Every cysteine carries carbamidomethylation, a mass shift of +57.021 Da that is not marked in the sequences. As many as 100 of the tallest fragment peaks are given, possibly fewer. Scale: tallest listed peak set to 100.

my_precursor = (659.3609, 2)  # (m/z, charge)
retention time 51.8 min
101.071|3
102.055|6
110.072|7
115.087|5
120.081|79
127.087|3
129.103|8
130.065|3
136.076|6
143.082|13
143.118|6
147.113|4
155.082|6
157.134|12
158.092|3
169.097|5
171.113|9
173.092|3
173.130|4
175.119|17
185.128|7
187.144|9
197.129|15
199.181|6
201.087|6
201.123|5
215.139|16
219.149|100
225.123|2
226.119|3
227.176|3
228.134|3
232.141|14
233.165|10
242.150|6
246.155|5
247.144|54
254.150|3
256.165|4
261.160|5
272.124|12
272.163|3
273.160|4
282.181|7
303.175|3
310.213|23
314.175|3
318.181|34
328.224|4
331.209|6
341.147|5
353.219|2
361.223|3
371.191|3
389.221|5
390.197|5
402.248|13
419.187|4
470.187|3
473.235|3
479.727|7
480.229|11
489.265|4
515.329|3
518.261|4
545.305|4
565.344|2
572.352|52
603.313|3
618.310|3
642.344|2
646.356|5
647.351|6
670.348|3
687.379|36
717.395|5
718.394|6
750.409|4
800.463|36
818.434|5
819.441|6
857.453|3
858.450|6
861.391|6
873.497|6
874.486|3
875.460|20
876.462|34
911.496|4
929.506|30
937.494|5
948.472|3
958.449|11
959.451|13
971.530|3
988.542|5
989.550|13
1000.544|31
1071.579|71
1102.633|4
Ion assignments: 175.119 (y1), 232.141 (y2), 331.209 (y3), 402.248 (y4), 515.329 (y5), 572.352 (y6), 687.379 (y7), 800.463 (y8), 929.506 (y9), 1000.544 (y10), 1071.579 (y11), 247.144 (b2), 318.181 (b3), 389.221 (b4), 518.261 (b5), 158.092 (y1-NH3), 670.348 (y7-NH3), 911.496 (y9-H2O), 219.149 (a2), 361.223 (a4), 115.087 (int(AA-CO)), 143.082 (int(AA)), 143.118 (int(VA-CO)), 157.134 (int(LA-CO)), 171.113 (int(VA)), 173.092 (int(AE-CO)), 185.128 (int(LA)), 201.087 (int(AE)), 228.134 (int(AVG)), 242.150 (int(VAA)), 272.124 (int(AAE)), 371.191 (int(VAAE)), 102.055 (immonium E), 120.081 (immonium F)
Likeliest peptide: FVAAEIDGLAVGR [99%]
Mods: none
Elemental formula: C59H96N16O18
Theoretical neutral mass: 1316.7089 Da
Mass error: -1.2 ppm
Intensity explained: 63%
Bond coverage: 11 of 12
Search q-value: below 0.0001
Neutral mass: 1316.707 Da
Residues the ladder does not order: F1-V2

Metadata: Material from Frankia alni ACN14a was analysed. Experimental condition: strain: ACN14a. The peptides come from proteins digested with trypsin. Spectrometer: Q Exactive.